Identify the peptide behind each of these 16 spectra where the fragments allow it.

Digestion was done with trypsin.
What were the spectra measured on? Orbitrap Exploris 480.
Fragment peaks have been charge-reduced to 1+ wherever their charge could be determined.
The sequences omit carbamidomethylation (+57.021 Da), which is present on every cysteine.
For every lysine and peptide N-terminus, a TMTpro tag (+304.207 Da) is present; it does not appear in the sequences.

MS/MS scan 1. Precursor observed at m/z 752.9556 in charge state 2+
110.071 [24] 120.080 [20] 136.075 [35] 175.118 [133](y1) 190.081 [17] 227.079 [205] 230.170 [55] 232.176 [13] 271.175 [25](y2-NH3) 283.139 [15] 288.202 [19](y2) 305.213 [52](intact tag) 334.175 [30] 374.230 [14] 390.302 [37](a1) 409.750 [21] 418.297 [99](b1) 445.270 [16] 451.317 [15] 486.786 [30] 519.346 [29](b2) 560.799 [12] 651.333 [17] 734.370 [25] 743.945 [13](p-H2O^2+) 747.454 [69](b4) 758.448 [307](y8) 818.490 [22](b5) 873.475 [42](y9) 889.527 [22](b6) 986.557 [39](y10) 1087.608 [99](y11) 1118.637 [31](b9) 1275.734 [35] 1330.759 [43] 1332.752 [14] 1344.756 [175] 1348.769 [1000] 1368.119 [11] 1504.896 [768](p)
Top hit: LTLDAATGAVLR, near certain
Calculated mass: 1503.8945 Da
Mass error: +1.4 ppm

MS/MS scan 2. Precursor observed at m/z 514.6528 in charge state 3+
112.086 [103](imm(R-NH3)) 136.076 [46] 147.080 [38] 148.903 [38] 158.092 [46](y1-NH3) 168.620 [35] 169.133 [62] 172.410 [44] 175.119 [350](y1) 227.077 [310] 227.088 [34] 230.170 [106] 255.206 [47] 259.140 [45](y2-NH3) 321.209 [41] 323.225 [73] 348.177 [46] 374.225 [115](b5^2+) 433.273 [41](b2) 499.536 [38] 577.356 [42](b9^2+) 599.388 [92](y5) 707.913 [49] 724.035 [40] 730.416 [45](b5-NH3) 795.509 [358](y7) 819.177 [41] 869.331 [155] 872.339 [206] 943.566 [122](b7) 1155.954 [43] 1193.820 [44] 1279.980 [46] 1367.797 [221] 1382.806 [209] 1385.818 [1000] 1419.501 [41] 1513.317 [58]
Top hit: GATGRPVPLLTR, very likely
Calculated mass: 1540.9374 Da
Mass error: -0.5 ppm

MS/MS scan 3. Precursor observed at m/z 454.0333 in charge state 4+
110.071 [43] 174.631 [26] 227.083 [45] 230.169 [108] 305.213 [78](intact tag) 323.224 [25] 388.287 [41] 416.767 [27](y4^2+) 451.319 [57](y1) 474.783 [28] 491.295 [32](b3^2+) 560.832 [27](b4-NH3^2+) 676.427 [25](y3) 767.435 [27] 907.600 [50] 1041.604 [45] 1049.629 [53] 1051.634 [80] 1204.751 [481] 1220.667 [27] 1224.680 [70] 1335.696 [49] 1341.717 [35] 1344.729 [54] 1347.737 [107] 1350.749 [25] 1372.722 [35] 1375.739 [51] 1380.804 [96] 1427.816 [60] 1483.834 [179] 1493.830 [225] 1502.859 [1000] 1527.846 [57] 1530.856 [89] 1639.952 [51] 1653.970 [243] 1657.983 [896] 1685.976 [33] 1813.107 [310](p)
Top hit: KEDRPQK, toss-up

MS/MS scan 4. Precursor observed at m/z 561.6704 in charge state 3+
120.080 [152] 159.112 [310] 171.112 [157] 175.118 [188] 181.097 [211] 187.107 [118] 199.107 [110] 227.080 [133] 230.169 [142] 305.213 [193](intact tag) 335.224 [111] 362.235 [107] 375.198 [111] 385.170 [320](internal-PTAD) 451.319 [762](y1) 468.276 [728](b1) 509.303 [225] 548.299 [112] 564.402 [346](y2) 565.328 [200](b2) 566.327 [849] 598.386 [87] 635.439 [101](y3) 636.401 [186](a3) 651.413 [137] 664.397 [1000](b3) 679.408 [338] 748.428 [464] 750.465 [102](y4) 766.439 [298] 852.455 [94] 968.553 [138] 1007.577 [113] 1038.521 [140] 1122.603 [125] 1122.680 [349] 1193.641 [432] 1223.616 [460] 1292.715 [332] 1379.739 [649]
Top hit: YPVPTADALK, near certain
Calculated mass: 1681.9900 Da
Mass error: -0.4 ppm

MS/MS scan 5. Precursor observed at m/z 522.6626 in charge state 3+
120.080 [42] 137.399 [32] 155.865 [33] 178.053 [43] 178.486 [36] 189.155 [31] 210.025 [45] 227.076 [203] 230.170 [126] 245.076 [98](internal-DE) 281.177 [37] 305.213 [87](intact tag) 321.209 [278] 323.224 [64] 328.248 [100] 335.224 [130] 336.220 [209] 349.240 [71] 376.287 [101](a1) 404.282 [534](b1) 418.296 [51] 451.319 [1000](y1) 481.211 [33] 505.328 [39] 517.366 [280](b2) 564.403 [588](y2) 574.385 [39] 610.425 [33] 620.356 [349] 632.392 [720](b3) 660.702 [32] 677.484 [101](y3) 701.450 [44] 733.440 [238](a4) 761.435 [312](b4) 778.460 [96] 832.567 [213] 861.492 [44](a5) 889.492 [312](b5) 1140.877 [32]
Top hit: VLDEQLLK, near certain
Calculated mass: 1564.9685 Da
Mass error: -1.6 ppm

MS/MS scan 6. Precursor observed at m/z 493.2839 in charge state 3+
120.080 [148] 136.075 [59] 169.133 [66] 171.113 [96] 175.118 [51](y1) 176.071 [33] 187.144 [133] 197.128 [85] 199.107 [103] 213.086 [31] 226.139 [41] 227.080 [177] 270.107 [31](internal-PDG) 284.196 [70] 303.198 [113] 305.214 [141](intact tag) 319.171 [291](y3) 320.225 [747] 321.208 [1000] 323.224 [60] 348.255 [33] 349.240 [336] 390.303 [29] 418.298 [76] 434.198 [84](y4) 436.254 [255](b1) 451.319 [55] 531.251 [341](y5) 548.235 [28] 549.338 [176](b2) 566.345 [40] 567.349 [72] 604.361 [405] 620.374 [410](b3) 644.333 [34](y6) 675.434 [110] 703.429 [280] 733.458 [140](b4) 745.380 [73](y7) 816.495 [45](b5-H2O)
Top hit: MIAITLPDGSR, near certain
Calculated mass: 1476.8295 Da
Mass error: +0.3 ppm

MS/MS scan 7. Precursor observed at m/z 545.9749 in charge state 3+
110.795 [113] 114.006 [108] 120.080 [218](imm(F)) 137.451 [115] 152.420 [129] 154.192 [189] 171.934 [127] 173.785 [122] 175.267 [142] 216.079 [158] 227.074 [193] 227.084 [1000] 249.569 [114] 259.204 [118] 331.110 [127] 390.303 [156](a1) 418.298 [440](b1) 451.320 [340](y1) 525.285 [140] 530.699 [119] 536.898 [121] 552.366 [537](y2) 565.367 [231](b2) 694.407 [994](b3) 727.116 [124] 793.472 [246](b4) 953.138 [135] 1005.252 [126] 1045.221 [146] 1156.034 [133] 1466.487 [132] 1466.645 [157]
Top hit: LFEVCMTK, very likely
Calculated mass: 1634.9021 Da
Mass error: +0.5 ppm

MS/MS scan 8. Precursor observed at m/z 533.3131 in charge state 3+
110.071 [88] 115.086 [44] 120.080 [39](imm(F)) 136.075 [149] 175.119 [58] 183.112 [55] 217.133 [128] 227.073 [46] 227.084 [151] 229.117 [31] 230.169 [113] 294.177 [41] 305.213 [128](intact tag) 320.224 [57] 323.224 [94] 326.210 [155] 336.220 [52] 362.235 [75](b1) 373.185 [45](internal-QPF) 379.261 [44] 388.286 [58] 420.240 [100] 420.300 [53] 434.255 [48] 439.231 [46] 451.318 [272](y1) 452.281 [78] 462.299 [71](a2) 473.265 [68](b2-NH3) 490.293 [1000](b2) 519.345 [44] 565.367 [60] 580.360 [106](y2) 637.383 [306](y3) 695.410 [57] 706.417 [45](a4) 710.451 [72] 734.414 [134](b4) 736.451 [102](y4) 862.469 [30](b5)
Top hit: GQPFQVGEK, very likely
Calculated mass: 1596.9121 Da
Mass error: +3.4 ppm

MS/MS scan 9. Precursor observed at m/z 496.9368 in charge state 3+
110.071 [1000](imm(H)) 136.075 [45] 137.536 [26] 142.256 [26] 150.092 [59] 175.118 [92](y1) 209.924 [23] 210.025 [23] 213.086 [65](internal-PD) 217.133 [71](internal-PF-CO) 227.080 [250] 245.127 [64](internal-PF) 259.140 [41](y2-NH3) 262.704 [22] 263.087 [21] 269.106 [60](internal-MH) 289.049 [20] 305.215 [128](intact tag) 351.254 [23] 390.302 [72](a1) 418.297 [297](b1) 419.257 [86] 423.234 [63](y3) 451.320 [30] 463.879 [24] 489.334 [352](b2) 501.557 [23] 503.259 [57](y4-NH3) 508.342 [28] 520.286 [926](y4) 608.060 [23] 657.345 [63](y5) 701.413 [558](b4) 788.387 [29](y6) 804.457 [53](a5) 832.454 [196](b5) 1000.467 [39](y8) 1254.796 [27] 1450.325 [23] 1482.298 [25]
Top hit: LAPDMHPFTR, near certain
Calculated mass: 1487.7880 Da
Mass error: +0.4 ppm

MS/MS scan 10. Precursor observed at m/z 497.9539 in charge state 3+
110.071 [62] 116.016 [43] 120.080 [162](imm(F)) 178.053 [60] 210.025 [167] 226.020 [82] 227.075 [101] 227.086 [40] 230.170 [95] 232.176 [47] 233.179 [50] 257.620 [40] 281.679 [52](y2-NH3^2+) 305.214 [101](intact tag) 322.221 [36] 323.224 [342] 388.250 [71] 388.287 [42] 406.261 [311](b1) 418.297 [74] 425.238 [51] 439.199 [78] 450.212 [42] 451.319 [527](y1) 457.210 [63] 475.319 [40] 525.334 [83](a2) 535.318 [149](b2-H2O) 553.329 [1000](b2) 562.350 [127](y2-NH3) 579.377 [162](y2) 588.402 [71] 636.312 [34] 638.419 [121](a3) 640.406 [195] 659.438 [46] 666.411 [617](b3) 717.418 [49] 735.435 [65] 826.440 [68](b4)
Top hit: TFICSQK, very likely
Calculated mass: 1490.8412 Da
Mass error: -0.9 ppm

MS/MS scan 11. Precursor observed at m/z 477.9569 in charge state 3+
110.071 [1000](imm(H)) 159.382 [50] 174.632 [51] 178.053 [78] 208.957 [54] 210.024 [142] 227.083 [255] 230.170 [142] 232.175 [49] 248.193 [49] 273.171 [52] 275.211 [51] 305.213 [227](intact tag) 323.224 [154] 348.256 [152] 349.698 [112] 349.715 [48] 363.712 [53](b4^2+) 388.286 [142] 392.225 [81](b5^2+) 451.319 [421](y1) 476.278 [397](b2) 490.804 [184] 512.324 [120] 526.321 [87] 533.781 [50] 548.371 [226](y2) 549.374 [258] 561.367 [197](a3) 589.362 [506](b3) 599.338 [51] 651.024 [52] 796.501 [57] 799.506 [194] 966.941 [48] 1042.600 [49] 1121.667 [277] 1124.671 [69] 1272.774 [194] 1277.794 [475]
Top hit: GNLHGTPK, very likely
Calculated mass: 1430.8491 Da
Mass error: -0.2 ppm

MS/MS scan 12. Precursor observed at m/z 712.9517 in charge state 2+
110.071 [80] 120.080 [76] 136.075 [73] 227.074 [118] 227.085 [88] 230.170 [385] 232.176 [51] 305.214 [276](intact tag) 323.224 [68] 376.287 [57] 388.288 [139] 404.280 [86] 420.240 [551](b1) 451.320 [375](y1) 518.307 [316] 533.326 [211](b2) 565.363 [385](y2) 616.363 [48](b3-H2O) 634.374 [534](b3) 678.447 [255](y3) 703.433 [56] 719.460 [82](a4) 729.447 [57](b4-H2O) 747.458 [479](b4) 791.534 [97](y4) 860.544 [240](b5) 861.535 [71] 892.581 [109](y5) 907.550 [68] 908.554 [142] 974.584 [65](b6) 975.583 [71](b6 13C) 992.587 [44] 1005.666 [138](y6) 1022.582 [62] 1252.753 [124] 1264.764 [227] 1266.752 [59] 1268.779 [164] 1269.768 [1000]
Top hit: DITIINK, very likely
Calculated mass: 1423.8896 Da
Mass error: -0.5 ppm

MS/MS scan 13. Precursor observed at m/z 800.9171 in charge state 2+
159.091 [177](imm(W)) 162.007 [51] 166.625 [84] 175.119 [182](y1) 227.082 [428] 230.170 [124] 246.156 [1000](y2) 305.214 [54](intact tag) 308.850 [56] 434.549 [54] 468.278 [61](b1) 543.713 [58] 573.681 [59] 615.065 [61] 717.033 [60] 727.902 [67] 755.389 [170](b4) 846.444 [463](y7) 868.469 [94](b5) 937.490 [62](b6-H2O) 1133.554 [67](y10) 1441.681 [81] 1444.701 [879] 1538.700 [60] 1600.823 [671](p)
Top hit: YTADISWVDAR, very likely
Calculated mass: 1599.8218 Da
Mass error: -1.3 ppm

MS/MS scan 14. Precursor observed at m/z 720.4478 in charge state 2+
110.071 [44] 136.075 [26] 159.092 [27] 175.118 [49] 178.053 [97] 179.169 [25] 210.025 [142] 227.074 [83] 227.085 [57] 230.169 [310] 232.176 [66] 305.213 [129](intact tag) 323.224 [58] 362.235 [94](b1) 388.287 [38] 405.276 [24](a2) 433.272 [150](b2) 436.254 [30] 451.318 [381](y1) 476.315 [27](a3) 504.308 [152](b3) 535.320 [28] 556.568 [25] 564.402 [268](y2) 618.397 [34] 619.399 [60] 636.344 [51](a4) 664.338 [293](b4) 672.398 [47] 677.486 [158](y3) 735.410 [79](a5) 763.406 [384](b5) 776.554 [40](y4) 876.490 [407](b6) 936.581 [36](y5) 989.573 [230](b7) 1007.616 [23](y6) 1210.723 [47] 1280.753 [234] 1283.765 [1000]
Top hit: GAACVIIK, near certain
Calculated mass: 1438.8827 Da
Mass error: -1.1 ppm

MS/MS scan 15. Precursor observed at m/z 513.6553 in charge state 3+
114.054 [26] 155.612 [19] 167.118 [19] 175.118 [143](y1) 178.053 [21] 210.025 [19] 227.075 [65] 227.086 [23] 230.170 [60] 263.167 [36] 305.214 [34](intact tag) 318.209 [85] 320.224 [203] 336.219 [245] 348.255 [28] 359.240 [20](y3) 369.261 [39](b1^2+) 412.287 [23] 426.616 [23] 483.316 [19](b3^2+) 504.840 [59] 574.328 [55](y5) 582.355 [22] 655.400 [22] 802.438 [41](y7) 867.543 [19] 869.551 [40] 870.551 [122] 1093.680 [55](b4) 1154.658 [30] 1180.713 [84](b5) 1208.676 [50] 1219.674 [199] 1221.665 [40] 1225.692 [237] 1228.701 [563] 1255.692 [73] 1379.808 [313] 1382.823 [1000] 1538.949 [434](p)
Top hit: KVEQSIAR, likely

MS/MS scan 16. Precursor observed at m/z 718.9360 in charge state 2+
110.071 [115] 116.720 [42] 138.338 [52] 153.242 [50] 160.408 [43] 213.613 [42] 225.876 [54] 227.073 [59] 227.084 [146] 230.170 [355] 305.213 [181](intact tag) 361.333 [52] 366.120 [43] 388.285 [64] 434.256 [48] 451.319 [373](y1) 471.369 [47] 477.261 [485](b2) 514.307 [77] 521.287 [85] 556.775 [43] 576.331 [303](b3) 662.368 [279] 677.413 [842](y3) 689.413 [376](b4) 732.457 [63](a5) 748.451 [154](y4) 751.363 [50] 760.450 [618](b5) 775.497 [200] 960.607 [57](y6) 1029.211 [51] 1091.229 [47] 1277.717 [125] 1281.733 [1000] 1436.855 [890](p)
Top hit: GDVLAPEK, likely